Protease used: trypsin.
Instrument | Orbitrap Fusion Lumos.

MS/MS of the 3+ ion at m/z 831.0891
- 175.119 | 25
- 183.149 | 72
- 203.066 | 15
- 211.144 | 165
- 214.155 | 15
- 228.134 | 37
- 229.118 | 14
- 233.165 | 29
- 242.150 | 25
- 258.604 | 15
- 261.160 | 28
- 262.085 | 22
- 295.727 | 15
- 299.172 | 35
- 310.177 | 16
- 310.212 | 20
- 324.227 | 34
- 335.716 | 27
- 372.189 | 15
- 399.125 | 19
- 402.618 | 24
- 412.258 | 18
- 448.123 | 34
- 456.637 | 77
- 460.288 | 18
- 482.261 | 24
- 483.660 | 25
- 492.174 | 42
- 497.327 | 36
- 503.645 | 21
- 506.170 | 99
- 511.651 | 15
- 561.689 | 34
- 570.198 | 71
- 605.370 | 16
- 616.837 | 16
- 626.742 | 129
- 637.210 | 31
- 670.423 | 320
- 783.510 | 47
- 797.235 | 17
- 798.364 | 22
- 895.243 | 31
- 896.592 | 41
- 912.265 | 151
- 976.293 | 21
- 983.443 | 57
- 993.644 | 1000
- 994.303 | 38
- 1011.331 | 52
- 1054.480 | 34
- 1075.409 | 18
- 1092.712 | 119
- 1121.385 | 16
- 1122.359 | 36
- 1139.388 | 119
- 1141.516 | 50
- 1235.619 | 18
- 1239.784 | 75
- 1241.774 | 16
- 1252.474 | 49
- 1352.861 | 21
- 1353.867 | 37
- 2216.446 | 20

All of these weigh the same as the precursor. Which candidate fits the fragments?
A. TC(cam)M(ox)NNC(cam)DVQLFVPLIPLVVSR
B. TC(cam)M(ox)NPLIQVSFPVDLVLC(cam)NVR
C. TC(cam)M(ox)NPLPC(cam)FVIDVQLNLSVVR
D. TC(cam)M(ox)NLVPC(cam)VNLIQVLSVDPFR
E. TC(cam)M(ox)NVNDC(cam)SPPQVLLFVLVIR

A

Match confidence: almost certain
Matched peaks:
  175.119 y1
  460.288 y4
  670.423 y6
  335.716 y6²⁺
  783.510 y7
  896.592 y8
  993.644 y9
  497.327 y9²⁺
  1092.712 y10
  1239.784 y11
  1352.861 y12
  262.085 b2
  637.210 b5
  797.235 b6
  912.265 b7
  1011.331 b8
  1139.388 b9
  1252.474 b10
  895.243 b7-NH3
  994.303 b8-NH3
  1121.385 b9-H2O
  1122.359 b9-NH3
  183.149 int. PL-CO
  211.144 int. PL
  214.155 int. QL-CO
  228.134 int. VQ
  233.165 int. LF-CO
  242.150 int. QL
  261.160 int. LF
  310.212 int. VPL
  324.227 int. PLI
Probable second peptide in the scan: QAVIIGYFSDASVSAGQNSDATYK/3 at m/z 831.40, with b3 299.172, y2 310.177, b4 412.258, y4 482.261, y7 798.364, y9 983.443, y10 1054.480, y11 1141.516